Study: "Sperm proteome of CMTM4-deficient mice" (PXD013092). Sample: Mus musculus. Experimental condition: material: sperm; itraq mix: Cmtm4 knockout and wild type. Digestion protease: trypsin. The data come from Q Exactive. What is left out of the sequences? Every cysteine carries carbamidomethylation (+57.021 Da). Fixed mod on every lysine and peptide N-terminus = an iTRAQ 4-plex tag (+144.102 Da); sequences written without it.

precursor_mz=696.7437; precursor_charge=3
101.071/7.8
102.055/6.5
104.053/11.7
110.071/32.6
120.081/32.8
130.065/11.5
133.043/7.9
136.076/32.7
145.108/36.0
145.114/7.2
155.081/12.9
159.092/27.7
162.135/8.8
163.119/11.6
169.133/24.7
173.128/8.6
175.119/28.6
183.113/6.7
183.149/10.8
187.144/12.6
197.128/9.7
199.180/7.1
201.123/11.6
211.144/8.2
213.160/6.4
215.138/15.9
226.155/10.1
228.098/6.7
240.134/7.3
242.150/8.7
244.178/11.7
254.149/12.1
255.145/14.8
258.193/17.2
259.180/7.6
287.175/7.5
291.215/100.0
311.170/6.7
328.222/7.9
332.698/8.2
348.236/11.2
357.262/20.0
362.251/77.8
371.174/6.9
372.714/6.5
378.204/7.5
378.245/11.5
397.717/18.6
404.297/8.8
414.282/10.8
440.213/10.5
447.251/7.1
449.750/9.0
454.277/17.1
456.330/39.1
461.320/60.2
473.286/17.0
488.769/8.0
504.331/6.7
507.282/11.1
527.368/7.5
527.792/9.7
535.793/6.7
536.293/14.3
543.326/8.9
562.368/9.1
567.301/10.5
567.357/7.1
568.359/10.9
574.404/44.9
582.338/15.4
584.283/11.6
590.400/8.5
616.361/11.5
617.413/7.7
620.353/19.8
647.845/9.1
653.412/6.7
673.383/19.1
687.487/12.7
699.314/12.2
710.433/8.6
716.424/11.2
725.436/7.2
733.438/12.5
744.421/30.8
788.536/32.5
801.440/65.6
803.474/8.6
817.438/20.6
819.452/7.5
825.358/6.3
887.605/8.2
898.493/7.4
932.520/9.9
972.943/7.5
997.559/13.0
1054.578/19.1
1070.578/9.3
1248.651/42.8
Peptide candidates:
1) VLVCGAGPVGM(+15.99)VTLLVAK 99%
Calculated mass: 2087.2090 Da; Precursor error: +0.1 ppm; Share of listed intensity explained: 42%; Bonds covered: 17 of 17; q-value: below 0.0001; Protein match: Sorbitol dehydrogenase (Sord, Q64442); Location: 176-193
What each peak is: {"291.215": "y1", "362.251": "y2", "461.320": "y3", "574.404": "y4", "687.487": "y5", "788.536": "y6", "887.605": "y7", "244.178": "b1", "357.262": "b2", "456.330": "b3", "616.361": "b4", "673.383": "b5", "744.421": "b6", "801.440": "b7", "898.493": "b8", "997.559": "b9", "1054.578": "b10", "716.424": "a6", "254.149": "int(GPV)", "311.170": "int(GPVG)", "328.222": "int(TLL)", "104.053": "imm M", "133.043": "imm C(cam)", "145.108": "cleaved tag"}